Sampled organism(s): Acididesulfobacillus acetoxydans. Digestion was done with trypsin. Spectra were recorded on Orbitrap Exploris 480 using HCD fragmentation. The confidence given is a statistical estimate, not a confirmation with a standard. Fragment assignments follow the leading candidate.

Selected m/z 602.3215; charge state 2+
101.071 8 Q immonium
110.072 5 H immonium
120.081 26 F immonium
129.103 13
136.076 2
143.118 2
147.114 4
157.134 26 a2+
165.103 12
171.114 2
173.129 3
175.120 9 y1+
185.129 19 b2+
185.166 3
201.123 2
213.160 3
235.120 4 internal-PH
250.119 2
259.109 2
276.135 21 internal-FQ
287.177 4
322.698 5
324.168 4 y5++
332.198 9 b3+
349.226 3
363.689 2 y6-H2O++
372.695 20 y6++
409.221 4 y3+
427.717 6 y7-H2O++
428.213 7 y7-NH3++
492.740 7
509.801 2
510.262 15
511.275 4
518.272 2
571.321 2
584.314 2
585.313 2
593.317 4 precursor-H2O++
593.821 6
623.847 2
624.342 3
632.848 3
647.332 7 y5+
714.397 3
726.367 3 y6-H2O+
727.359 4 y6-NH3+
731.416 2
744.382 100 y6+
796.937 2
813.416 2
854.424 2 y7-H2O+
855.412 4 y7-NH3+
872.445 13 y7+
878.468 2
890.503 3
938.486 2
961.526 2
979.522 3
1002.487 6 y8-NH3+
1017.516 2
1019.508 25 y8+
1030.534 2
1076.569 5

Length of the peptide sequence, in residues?
It has 10 residues.

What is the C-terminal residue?
Arginine, i.e. R.

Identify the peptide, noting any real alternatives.
AIFQPHTFSR
How sure: very strong, 99%

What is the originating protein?
UDP-N-acetylmuramate--L-alanine ligase (murC, A0A8S0W226), residues 361 to 370.

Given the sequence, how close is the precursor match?
The deviation from the calculated m/z of 602.3171 is +7.3 ppm.

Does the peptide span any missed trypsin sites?
Zero.